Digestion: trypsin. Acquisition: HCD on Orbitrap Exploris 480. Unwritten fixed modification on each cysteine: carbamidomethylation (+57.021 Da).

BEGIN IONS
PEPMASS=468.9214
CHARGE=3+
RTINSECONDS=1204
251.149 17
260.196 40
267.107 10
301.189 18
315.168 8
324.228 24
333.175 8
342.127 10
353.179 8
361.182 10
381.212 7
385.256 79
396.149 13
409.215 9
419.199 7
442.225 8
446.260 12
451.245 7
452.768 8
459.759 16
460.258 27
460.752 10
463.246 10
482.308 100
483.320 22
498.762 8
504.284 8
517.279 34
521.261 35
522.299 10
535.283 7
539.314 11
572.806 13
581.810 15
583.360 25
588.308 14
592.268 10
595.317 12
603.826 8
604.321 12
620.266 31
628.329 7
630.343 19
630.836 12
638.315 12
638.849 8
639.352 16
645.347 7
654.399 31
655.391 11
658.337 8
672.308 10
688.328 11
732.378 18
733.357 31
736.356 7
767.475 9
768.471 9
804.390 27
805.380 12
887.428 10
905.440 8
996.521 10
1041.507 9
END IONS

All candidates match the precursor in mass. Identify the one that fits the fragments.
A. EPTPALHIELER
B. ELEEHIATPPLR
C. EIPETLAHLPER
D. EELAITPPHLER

B (ELEEHIATPPLR). For the b and y ions, the match counts are 1 for A, 7 for B, 1 for C and 0 for D.

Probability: 0.99
Peak identities:
y3 385.256
int(EEH) 396.149
y8^2 452.768
prec-NH3^3 463.246
y4 482.308
y10-H2O^2 572.806
y10^2 581.810
y5 583.360
b5-H2O 620.266
y6 654.399
b6-H2O 733.357
y7 767.475
b7-H2O 804.390
b8-H2O 905.440